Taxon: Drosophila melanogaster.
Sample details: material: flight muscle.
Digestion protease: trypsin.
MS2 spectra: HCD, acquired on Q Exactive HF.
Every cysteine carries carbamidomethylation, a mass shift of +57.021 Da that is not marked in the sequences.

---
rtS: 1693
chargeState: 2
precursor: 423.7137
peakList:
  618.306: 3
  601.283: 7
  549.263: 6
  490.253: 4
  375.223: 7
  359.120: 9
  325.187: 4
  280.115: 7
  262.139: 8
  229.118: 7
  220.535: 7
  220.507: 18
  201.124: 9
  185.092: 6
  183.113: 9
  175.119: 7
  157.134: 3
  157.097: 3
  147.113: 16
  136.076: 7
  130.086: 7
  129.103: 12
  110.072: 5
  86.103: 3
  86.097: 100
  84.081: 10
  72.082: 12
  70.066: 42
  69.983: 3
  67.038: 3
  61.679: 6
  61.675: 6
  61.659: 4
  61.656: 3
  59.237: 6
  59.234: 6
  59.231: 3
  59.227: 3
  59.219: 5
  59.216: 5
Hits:
#1 LDQDLDK: 0.99
Elemental formula: C35H59N9O15 | Calculated monoisotopic mass: 845.4131 Da | Error: -0.3 ppm | Backbone bonds with an ion: 5 of 6 | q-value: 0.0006 | Observed mass: 845.413 Da | Order taken from the database: L1-D2
Marked peaks:
| m/z | ion |
|---|---|
| 86.097 | imm L/I |
| 147.113 | y1 |
| 129.103 | y1-18 |
| 84.081 | imm K-17 |
| 201.124 | a2 |
| 359.120 | internal DQD |
| 262.139 | y2 |
| 130.086 | y1-17 |
| 375.223 | y3 |
| 229.118 | b2 |
| 601.283 | y5-17 |
| 490.253 | y4 |
| 618.306 | y5 |